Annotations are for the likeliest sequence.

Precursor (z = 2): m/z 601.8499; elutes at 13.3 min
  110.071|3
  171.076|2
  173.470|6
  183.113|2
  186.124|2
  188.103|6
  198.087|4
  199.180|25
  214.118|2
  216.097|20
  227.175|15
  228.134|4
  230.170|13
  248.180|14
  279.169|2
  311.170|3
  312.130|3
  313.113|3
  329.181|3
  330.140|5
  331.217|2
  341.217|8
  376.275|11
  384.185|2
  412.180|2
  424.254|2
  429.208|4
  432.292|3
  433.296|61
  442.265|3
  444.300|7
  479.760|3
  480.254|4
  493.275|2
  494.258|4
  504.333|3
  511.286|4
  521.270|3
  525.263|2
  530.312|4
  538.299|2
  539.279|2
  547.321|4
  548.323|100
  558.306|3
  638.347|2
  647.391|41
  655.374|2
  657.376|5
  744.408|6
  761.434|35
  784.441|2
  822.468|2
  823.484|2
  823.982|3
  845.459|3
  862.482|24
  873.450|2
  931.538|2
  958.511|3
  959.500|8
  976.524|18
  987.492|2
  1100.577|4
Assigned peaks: NV-CO internal at 186.124 | NT-CO internal at 188.103 | NT-H2O internal at 198.087 | a2+ at 199.180 | NV internal at 214.118 | NT internal at 216.097 | b2+ at 227.175 | LN internal at 228.134 | tag ion at 230.170 | LNT-H2O internal at 311.170 | NTN-H2O internal at 312.130 | LNT internal at 329.181 | NTN internal at 330.140 | b3+ at 341.217 | y1+ at 376.275 | b4-H2O+ at 424.254 | NTNV internal at 429.208 | y2+ at 433.296 | b4+ at 442.265 | y7-H2O++ at 479.760 | y7-NH3++ at 480.254 | y3-H2O+ at 530.312 | b5-H2O+ at 538.299 | b5-NH3+ at 539.279 | y3+ at 548.323 | b6-NH3+ at 638.347 | y4+ at 647.391 | b6+ at 655.374 | y5-NH3+ at 744.408 | y5+ at 761.434 | y6-NH3+ at 845.459 | y6+ at 862.482 | y7-H2O+ at 958.511 | y7-NH3+ at 959.500 | y7+ at 976.524
Potential peptides:
1. LLNTNVDGK[+229.1629] 99%
Modified residues: a TMT 6/10/11-plex tag on K9 | Monoisotopic mass: 1201.6869 Da | Source protein: Putative ribosomal protein (CTHT_0026460, G0S6J7) | Residues: 17-25 | Protein's organism: Chaetomium thermophilum | Precursor neutral mass: 1201.685 Da | Residues whose order the peaks leave open: none

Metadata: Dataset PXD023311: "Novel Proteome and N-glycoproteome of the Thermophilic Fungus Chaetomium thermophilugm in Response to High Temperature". Origin (species): Thermochaetoides thermophila. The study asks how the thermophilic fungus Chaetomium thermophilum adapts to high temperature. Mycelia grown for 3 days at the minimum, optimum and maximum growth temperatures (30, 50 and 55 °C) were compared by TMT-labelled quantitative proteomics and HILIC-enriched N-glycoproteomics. Sample details: strain: CGMCC 3.17990; material: mycelium; medium: CCM medium; time: 3 days growth; temperature: 30, 50 and 55 °C mixed in one TMT set; fraction: 14. Digestion of the proteins employed trypsin. Instrument and fragmentation method: Q Exactive Plus, HCD.